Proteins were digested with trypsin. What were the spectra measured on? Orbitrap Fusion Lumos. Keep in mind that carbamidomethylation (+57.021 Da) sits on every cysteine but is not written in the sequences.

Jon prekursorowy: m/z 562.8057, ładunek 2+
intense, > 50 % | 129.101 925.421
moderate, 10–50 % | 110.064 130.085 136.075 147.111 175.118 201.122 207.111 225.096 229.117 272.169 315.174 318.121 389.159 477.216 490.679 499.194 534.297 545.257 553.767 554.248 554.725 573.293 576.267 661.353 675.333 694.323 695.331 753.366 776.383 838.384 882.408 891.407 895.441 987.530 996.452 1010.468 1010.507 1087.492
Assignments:
mz,ion
147.11,y1 +K
573.29,y5
987.53,y9
225.10,b2 +HS
129.10,y1-H2O
130.09,y1-NH3
534.30,b5-H2O
Peptide candidates:
  HSLLTPNTNK (fairly high)
Mods: none
Elemental formula: C48H81N15O16
Monoisotopic mass: 1123.5986 Da
Share of listed intensity explained: 23%
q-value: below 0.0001